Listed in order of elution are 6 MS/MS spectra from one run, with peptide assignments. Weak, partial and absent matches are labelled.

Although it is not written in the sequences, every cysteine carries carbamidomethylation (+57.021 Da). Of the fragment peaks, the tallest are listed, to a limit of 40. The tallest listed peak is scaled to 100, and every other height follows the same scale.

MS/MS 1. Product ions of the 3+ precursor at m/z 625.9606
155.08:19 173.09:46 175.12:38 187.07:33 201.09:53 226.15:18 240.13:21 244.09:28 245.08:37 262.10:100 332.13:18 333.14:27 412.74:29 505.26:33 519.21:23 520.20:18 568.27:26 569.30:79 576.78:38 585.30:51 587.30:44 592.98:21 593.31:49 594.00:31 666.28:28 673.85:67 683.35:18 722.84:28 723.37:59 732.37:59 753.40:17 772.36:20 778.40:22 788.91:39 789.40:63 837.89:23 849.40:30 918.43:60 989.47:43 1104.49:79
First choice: AEMVSTNIRHS[Phospho]PPAER at M+1 (weak, 60%); AEMVS[Phospho]TNIRHSPPAER at M+1 (very weak, 20%); AEMVST[Phospho]NIRHSPPAER at M+1 (very weak, 15%)
Measured neutral mass: 1874.860 Da (M+1 peak)
Fragment matches, taking the likeliest candidate:
* 173.09 = a2
* 175.12 = y1
* 201.09 = b2
* 332.13 = b3
* 569.30 = y5
* 673.85 = y12-H3PO4++
* 722.84 = y12++
* 788.91 = y14-H3PO4++
* 837.89 = y14++

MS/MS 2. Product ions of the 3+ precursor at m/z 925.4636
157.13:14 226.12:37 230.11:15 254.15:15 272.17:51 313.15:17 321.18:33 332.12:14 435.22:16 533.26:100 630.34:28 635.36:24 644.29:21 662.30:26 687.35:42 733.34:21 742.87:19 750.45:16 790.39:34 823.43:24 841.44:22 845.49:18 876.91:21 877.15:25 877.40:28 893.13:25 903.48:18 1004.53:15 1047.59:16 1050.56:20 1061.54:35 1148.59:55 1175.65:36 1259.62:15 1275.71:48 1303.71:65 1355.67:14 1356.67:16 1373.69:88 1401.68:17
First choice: ALS[Phospho]PQRPLTTQQPQSGTLKEPDSSK (very strong, 99%)
Formula: C114H193N34O44P; Calculated monoisotopic mass: 2773.3648 Da; Measured neutral mass: 2773.369 Da; Peptide ends: one end was not made by the enzyme
Fragment matches:
* 157.13 = a2
* 226.12 = int(PQ)
* 230.11 = int(TQ)
* 254.15 = b3-H3PO4
* 313.15 = int(PQS)
* 321.18 = y3
* 533.26 = y5
* 635.36 = b6-H3PO4
* 644.29 = y6-H2O
* 662.30 = y6
* 687.35 = y13++
* 733.34 = b6
* 742.87 = y14-NH3++
* 790.39 = y7
* 845.49 = b8-H3PO4
* 903.48 = y8
* 1004.53 = y9
* 1047.59 = b10-H3PO4
* 1061.54 = y10
* 1148.59 = y11
* 1175.65 = b11-H3PO4
* 1259.62 = y12-NH3
* 1303.71 = b12-H3PO4
* 1355.67 = y13-H2O
* 1356.67 = y13-NH3
* 1373.69 = y13
* 1401.68 = b12

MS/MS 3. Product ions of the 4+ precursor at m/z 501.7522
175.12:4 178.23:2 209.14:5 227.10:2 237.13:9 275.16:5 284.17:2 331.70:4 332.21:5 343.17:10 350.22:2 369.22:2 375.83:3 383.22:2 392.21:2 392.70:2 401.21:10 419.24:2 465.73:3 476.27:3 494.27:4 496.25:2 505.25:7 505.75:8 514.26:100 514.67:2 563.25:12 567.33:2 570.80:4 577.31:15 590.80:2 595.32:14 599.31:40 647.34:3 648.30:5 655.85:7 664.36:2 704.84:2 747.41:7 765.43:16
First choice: HVLSGTLGIPEHTYRS[Phospho]R at M+1 (weak, 60%); HVLSGTLGIPEHT[Phospho]YRSR at M+1 (very weak, 35%)
Measured neutral mass: 2002.980 Da (M+1 peak)
Fragment matches, taking the likeliest candidate:
* 175.12 = y1
* 209.14 = a2
* 227.10 = int(PE)
* 237.13 = b2
* 332.21 = b3-H2O
* 350.22 = b3
* 375.83 = y8+++
* 383.22 = b8++
* 401.21 = y6-H3PO4++
* 419.24 = b4-H2O
* 465.73 = y7-H3PO4++
* 476.27 = b5-H2O
* 494.27 = b5
* 514.26 = y8-H3PO4++
* 563.25 = y8++
* 567.33 = a6
* 570.80 = y9-H3PO4++
* 577.31 = b6-H2O
* 595.32 = b6
* 599.31 = y10-H3PO4++
* 648.30 = y10++
* 655.85 = y11-H3PO4++
* 704.84 = y11++
* 747.41 = b8-H2O
* 765.43 = b8

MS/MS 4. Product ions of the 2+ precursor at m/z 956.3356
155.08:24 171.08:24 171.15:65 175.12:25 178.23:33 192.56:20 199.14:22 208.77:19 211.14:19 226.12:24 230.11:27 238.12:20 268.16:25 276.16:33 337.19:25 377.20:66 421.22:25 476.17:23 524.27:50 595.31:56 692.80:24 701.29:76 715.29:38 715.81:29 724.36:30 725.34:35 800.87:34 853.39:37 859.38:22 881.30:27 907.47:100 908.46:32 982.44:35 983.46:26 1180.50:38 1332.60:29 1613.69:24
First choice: VVS[Phospho]S[Phospho]TS[Phospho]EEEEAFTEK (moderate, 75%); VVS[Phospho]ST[Phospho]S[Phospho]EEEEAFTEK (very weak, 15%); VVS[Phospho]S[Phospho]T[Phospho]SEEEEAFTEK (very weak, 5%)
Measured neutral mass: 1910.657 Da
Fragment matches, taking the likeliest candidate:
* 171.15 = a2
* 199.14 = b2
* 268.16 = b3-H3PO4
* 276.16 = y2
* 377.20 = y3
* 524.27 = y4
* 595.31 = y5
* 724.36 = y6
* 853.39 = y7
* 982.44 = y8
* 1180.50 = y10-H3PO4

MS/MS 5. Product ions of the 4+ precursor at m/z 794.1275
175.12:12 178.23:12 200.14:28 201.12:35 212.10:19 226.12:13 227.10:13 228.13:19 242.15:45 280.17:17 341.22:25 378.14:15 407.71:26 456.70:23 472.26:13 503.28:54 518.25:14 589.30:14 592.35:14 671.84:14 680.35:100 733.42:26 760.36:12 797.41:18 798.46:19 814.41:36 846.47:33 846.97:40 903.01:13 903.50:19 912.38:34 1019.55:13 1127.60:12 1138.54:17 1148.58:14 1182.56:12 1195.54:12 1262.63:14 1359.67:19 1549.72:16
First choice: LQVMIQPSEDIVRPEN[Deamidated]GPEQPQAGS[Phospho]SASK (very weak, 35%); LQVMIQPSEDIVRPENGPEQPQAGSSAS[Phospho]K at M+1 (very weak, 10%)
Measured neutral mass: 3172.481 Da
Fragment matches, taking the likeliest candidate:
* 242.15 = b2
* 341.22 = b3
* 407.71 = y9-H3PO4++
* 456.70 = y9++
* 472.26 = b4
* 589.30 = y7-H3PO4
* 814.41 = y9-H3PO4
* 912.38 = y9

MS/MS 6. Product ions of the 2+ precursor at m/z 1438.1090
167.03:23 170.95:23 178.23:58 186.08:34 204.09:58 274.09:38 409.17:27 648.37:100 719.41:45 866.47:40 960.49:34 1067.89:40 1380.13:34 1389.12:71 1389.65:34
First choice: S[Phospho]EDDSAKFDSNEEDTASVFAPSFGLK at M+2 (very weak, 20%); SEDDSAKFDSNEEDT[Phospho]ASVFAPSFGLK at M+2 (very weak, 10%); SEDDS[Phospho]AKFDSNEEDTASVFAPSFGLK at M+2 (very weak, 10%); SEDDSAKFDS[Phospho]NEEDTASVFAPSFGLK at M+2 (very weak, 10%)
Measured neutral mass: 2874.203 Da (M+2 peak)
Fragment matches, taking the likeliest candidate:
* 648.37 = y6
* 719.41 = y7
* 866.47 = y8

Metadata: The sample was taken from Mus musculus. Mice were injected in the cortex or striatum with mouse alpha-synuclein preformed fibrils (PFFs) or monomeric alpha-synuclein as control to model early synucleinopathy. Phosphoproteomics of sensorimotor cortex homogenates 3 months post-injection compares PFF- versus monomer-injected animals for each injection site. Sample conditions: strain: C57; material: sensorimotor cortex homogenate; treatment: alpha-synuclein preformed fibrils; time: 3 months post-injection; extract: phosphopeptide enrichment (PolyMAC). Proteins were digested with trypsin. Instrument: Orbitrap Fusion Lumos, HCD.